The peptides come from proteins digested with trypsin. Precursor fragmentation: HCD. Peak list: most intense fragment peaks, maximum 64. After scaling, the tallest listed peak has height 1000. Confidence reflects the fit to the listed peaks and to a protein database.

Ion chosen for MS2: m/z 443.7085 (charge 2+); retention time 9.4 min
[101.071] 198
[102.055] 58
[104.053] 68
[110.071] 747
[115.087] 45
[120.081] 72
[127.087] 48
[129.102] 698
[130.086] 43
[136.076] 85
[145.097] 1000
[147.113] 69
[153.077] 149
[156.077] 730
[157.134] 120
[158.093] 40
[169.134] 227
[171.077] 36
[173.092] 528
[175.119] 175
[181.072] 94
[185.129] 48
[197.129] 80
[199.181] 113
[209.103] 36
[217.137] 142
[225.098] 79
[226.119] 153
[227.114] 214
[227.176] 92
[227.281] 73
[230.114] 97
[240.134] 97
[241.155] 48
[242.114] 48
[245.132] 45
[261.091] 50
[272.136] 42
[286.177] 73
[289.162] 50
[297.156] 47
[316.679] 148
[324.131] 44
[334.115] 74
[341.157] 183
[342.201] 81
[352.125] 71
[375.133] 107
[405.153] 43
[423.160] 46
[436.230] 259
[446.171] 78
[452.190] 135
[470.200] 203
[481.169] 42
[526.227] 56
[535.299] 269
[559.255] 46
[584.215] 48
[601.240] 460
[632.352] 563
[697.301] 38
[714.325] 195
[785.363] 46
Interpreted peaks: {"E immonium": 102.055, "M immonium": 104.053, "H immonium": 110.071, "a2": 145.097, "y1": 156.077, "int(AI-CO)": 157.134, "b2": 173.092, "int(AI)": 185.129, "y2-H2O": 209.103, "int(IM-CO)": 217.137, "y2": 227.114, "int(IM)": 245.132, "int(ME)": 261.091, "b3": 286.177, "y3-NH3": 324.131, "y3": 341.157, "int(MEN)": 375.133, "int(MENA)": 446.171, "y4-H2O": 452.190, "y4": 470.200, "y5-NH3": 584.215, "y5": 601.240, "y6-NH3": 697.301, "y6": 714.325, "y7": 785.363}
What it could be:
#1 TAIMENAH [0.99]
Mods: none
Formula: C36H59N11O13S
Theoretical neutral mass: 885.4015 Da
Precursor error: +1.1 ppm
Intensity explained: 53%
Cleavages seen: 7 of 7
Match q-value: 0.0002
Precursor neutral mass: 885.402 Da
Residues the ladder does not order: none